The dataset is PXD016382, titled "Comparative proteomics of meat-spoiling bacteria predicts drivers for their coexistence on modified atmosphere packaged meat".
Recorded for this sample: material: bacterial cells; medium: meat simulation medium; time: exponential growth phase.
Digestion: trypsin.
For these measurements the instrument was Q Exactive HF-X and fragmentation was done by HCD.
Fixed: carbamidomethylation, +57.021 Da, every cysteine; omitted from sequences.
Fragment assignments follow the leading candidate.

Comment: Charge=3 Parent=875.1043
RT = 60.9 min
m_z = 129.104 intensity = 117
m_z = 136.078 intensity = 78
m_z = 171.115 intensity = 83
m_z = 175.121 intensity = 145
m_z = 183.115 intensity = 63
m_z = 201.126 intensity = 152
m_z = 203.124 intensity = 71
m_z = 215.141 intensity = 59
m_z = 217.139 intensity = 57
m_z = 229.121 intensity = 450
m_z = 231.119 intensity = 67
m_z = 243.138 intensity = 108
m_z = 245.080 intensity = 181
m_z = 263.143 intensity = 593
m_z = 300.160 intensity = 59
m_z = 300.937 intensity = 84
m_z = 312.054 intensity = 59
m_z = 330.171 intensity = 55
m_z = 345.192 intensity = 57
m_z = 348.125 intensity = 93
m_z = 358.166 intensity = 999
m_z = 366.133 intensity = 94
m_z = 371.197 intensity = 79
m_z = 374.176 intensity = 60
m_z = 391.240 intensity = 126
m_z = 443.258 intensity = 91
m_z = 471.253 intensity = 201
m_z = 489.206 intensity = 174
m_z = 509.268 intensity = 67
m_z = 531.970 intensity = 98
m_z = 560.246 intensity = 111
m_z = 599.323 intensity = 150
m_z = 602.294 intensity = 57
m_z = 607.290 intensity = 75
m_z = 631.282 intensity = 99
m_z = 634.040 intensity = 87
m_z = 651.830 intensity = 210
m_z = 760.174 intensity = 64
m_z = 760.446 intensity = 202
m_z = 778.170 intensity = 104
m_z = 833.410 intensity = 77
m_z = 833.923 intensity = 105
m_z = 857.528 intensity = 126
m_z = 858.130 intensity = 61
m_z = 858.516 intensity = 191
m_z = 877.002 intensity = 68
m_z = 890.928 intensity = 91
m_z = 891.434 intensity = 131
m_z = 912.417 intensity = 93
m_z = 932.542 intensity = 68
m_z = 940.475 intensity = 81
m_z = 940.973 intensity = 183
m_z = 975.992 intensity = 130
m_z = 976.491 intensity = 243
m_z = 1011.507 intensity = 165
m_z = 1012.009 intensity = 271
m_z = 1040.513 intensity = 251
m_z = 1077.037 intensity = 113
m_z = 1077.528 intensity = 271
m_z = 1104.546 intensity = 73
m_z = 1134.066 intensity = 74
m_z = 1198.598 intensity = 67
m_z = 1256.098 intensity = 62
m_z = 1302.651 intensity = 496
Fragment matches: 263.143 is y2; 391.240 is y3; 1104.546 is y9; 1302.651 is y11; 651.830 is y11²⁺; 890.928 is y15²⁺; 940.475 is y16²⁺; 975.992 is y17²⁺; 1011.507 is y18²⁺; 1077.037 is y19²⁺; 229.121 is b2; 358.166 is b3; 471.253 is b4; 602.294 is b5; 201.126 is a2; 330.171 is a3; 443.258 is a4; 171.115 is internal-AV; 215.141 is internal-EL-CO; 243.138 is internal-EL; 245.080 is internal-DE; 348.125 is internal-DSY-H2O; 366.133 is internal-DSY; 489.206 is internal-DELM; 136.078 is immonium Y; 891.434 is y15²⁺ M+1; 976.491 is y17²⁺ M+1; 1012.009 is y18²⁺ M+1
Peptide: IDELMAAVDSYIPTPERDTDKPF [99%]
Elemental formula: C116H179N27O40S
Calculated mass: 2622.2523 Da
Precursor mass error: +14.8 ppm
Matched intensity: 60%
Bonds covered: 11 of 22
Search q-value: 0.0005
Source protein: Elongation factor Tu (tuf, A0A1D2KGU1)
Protein's organism: Brochothrix thermosphacta
Specificity: one end was not made by the enzyme
Order not fixed by the main ion series: I1-D2, D9-I12, P13-T14, P15-D20, P22-F23